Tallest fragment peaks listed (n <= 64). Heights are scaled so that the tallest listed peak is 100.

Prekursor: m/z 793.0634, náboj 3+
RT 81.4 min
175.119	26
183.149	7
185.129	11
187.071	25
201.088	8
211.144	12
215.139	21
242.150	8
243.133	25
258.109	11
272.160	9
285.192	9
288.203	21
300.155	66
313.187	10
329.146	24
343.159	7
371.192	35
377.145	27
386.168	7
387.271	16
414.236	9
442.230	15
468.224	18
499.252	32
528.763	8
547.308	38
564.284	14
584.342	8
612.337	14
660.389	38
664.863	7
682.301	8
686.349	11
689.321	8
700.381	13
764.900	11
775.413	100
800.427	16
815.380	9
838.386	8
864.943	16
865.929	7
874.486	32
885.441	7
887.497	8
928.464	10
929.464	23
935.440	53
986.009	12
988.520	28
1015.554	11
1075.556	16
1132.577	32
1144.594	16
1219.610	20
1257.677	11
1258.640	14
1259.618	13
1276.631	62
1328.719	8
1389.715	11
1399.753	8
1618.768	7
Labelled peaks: 175.119 (y1); 288.203 (y2); 387.271 (y3); 660.389 (y5); 775.413 (y6); 874.486 (y7); 988.520 (y8); 1075.556 (y9); 1132.577 (y10); 1219.610 (y11); 1276.631 (y12); 1389.715 (y13); 187.071 (b2); 300.155 (b3); 371.192 (b4); 442.230 (b5); 499.252 (b6); 612.337 (b7); 686.349 (y13-H2O^2); 272.160 (a3); 414.236 (a5); 584.342 (a7); 185.129 (int(AI)); 242.150 (int(AGI)); 313.187 (int(IAAG)); 329.146 (int(NVD)); 343.159 (int(NDL)); 377.145 (int(FND))
Best match: DAIAAGIFNDLGSGSNVDIC[Carbamidomethyl]VIR (high, 99%)
PTMs: carbamidomethylation on C20; Elemental formula: C101H165N29O35S; Theoretical neutral mass: 2376.1744 Da; Precursor mass error: -2.5 ppm; Matched intensity: 60%; Bonds covered: 18 of 22; Source protein: Proteasome subunit beta (PSYICH_LOCUS5564, A0A9P0CUK0); Organism: Psylliodes chrysocephalus; Residues the ladder does not order: D1-A2, F8-D10, I19-C20

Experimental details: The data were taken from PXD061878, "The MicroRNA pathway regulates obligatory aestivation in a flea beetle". The sample analysed here came from Psylliodes chrysocephalus. Sample conditions: material: whole body, adult females (pool of 4). The peptides result from digestion with trypsin. The peptide ions were fragmented by HCD; the mass spectrometer was Q Exactive.